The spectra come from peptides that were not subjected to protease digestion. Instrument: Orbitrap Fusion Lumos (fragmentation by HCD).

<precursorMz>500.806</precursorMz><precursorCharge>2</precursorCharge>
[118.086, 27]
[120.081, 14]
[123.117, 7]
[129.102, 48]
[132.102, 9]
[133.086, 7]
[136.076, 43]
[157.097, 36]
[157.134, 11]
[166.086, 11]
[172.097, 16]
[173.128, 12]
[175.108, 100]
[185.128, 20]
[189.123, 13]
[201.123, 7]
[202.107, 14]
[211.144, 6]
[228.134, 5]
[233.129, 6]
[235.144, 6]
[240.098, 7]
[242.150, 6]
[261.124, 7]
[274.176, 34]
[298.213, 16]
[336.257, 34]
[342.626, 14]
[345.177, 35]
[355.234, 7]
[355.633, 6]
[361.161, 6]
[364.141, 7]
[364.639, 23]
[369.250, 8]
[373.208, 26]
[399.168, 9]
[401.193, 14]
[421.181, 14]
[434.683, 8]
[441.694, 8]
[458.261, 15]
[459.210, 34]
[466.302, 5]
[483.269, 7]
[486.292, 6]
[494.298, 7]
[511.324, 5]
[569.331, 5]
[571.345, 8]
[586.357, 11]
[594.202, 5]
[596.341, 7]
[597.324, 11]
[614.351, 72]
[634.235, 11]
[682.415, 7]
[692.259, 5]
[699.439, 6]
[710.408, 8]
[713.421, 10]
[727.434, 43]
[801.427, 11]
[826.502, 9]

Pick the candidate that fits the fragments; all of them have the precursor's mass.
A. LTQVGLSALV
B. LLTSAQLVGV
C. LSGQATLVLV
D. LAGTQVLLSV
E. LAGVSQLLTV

The answer is B. Looking at matched b and y ions, we get 1 for A, 8 for B, 2 for C, 3 for D and 3 for E.

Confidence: 0.99
Matched peaks:
- y_1+, 118.086
- y_2-H2O+, 157.097
- y_2+, 175.108
- y_3+, 274.176
- y_4-H2O+, 369.250
- int. LTSA, 373.208
- b_5+, 486.292
- y_6-NH3+, 569.331
- y_6+, 586.357
- b_6-H2O+, 596.341
- b_6-NH3+, 597.324
- b_6+, 614.351
- a_7+, 699.439
- b_7-NH3+, 710.408
- b_7+, 727.434
- b_8+, 826.502